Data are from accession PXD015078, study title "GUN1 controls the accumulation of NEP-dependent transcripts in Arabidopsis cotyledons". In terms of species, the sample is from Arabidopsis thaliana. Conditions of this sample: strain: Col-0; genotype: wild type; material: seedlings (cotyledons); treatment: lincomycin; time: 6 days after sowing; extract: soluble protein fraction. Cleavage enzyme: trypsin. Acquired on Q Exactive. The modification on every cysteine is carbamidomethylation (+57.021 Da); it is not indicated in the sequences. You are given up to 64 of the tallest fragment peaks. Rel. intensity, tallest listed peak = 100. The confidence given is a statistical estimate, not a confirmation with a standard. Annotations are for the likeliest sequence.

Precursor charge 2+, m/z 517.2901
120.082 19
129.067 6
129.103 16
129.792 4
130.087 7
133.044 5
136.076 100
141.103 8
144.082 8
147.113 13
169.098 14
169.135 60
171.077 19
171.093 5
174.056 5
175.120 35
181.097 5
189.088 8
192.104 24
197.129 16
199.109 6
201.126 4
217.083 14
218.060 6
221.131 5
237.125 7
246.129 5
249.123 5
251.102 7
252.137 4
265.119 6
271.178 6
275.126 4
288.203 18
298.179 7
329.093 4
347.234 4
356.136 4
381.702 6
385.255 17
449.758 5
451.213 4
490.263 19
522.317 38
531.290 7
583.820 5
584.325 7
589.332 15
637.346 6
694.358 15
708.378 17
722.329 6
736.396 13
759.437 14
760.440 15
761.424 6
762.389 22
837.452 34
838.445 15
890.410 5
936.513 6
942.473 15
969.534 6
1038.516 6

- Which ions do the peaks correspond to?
  120.08  F immonium
129.10  y1-H2O
130.09  y1-NH3
147.11  y1
169.14  a2
197.13  b2
201.13  y2-NH3
237.13  y5-NH3(2+)
298.18  b3
490.26  y5
589.33  y6
736.40  y7
837.45  y8
936.51  y9

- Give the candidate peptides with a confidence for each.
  {"PVTFVTGNAK": "99%"}

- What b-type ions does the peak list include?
  b2 and b3.